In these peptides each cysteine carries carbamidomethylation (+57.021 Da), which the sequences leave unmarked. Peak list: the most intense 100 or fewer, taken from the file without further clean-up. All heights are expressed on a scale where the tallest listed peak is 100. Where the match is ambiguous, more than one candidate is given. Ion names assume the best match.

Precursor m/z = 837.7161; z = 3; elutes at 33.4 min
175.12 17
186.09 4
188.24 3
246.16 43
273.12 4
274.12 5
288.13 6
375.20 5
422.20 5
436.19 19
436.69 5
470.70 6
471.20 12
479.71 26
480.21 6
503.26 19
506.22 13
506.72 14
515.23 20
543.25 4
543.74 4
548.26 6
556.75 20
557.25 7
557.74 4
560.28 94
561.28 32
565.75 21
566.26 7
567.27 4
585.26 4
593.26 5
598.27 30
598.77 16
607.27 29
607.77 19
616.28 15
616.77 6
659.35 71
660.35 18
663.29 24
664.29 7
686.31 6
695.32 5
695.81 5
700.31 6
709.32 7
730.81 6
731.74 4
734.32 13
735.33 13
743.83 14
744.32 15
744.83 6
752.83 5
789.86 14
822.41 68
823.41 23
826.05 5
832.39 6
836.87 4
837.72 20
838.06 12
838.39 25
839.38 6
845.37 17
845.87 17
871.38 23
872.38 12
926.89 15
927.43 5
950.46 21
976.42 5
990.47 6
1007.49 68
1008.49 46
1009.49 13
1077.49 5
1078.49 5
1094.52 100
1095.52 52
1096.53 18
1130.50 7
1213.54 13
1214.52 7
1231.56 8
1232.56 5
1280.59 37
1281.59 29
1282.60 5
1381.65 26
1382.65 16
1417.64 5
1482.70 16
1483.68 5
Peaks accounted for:
175.12 → y_1
246.16 → y_2
375.20 → y_3
503.26 → y_5
560.28 → y_6
659.35 → y_7
822.41 → y_8
950.46 → y_9
1007.49 → y_10
1094.52 → y_11
1280.59 → y_12
1381.65 → y_13
1482.70 → y_14
548.26 → b_4
663.29 → b_5
734.32 → b_6
871.38 → b_7
436.19 → b_7^2
479.71 → b_8^2
515.23 → b_9^2
1130.50 → b_10
565.75 → b_10^2
1231.56 → b_11
616.28 → b_11^2
1417.64 → b_12
709.32 → b_12^2
752.83 → b_13^2
845.37 → b_15^2
926.89 → b_16^2
543.25 → y_6-NH3
990.47 → y_10-NH3
1077.49 → y_11-NH3
470.70 → b_8-H2O^2
471.20 → b_8-NH3^2
506.22 → b_9-H2O^2
556.75 → b_10-H2O^2
1213.54 → b_11-H2O
1214.52 → b_11-NH3
607.27 → b_11-H2O^2
700.31 → b_12-H2O^2
743.83 → b_13-H2O^2
744.32 → b_13-NH3^2
837.72 → parent^3
186.09 → int. GQ
273.12 → int. SGQ
274.12 → int. WS
288.13 → int. TW
436.69 → b_7^2 iso1
480.21 → b_8^2 iso1
506.72 → b_9-H2O^2 iso1
557.25 → b_10-H2O^2 iso1
557.74 → b_10-H2O^2 iso2
561.28 → y_6 iso1
607.77 → b_11-H2O^2 iso1
664.29 → b_5 iso1
744.83 → b_13-NH3^2 iso1
823.41 → y_8 iso1
838.06 → parent^3 iso1
845.87 → b_15^2 iso1
872.38 → b_7 iso1
1008.49 → y_10 iso1
1009.49 → y_10 iso2
1078.49 → y_11-NH3 iso1
1095.52 → y_11 iso1
1096.53 → y_11 iso2
1232.56 → b_11 iso1
1281.59 → y_12 iso1
1282.60 → y_12 iso2
1382.65 → y_13 iso1
Rank 1: NNYRN(deam)AHSATTWSGQYVGGAEAR (90%); else NN(deam)YRNAHSATTWSGQYVGGAEAR (5%)
Localization is not certain.
Monoisotopic mass: 2510.1323 Da
Error: -2.3 ppm
Backbone bonds with an ion: 18 of 22
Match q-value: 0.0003
Source protein: Streptavidin (P22629)
Residues: 105-127
Organism: Streptomyces avidinii
Stretches of unproven order: N1-R4, G19-A20

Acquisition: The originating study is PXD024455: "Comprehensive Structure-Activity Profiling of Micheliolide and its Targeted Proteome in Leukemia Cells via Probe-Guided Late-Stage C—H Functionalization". Species sampled: Homo sapiens. Experimental condition: strain: M9-ENL1; material: cell lysate; extract: neutravidin pull-down with biotinylated micheliolide probe. Digestion: trypsin. Which instrument and fragmentation? Q Exactive Plus and HCD.